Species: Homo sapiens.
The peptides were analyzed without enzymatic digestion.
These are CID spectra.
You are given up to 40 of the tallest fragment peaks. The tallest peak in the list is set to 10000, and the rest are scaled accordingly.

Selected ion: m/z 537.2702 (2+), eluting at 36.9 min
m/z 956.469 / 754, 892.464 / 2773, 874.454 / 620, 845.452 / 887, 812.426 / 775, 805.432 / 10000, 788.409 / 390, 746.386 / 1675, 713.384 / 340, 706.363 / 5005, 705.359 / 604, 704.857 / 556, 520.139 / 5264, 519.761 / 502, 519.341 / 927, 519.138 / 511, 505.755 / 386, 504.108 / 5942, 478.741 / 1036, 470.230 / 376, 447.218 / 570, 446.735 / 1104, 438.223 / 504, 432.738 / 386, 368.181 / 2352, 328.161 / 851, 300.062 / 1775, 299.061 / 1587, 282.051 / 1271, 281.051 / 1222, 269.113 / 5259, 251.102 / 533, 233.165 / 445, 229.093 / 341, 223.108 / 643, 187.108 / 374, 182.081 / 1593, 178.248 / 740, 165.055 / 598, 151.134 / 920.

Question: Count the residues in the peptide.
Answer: It has 10 residues.

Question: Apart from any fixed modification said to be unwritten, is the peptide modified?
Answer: Negative.

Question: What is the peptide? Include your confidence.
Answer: NNVAHGIVSY
Probability correct: 98%

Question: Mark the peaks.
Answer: 182.08 = y1, 187.11 = VS internal, 229.09 = b2, 251.10 = y2-H2O, 269.11 = y2, 328.16 = b3, 368.18 = y3, 438.22 = b9-NH3^2+, 446.74 = b9^2+, 706.36 = b7, 746.39 = y7, 788.41 = b8-NH3, 805.43 = b8, 845.45 = y8, 874.45 = b9-H2O, 892.46 = b9

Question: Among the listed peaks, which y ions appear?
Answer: y1, y2, y3, y7 and y8.

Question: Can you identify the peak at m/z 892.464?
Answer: At m/z 892.464: b9, corresponding to the first 9 residues (NNVAHGIVS), charge 1+.

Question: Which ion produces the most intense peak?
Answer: m/z 805.432: b8, the first 8 residues (NNVAHGIV), charge 1+.

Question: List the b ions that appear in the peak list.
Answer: b2, b3, b7, b8 and b9.